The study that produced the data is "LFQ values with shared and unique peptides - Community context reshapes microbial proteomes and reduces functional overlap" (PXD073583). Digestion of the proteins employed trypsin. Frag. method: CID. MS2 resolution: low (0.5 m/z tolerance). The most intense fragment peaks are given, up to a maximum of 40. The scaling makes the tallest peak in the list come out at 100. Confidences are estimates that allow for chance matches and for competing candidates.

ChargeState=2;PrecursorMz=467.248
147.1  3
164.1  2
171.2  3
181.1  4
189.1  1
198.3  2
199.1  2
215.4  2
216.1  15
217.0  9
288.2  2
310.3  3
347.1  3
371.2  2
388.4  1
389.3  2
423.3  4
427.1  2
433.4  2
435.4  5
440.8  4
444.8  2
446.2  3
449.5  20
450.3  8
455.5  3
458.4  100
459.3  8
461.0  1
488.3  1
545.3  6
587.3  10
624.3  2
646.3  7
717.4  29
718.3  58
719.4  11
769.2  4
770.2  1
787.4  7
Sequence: TDATVEAVK
Confidence in the match: near certain
Formula: C39H68N10O16
Protein: Chaperonin GroEL (groEL, A0A1M5YVS5)
Taxon: Butyrivibrio fibrisolvens
Measured neutral mass: 932.481 Da
Cleavage: one end was not made by the enzyme
Order taken from the database: T1-D2, E6-V8
Matched peaks: 458.4 [precursor-H2O++], 717.4 [y(7)], 217.0 [b(2)], 646.3 [y(6)], 787.4 [b(8)], 545.3 [y(5)], 147.1 [y(1)], 446.2 [y(4)], 199.1 [b(2)-H2O], 371.2 [b(4)-H2O], 288.2 [b(3)]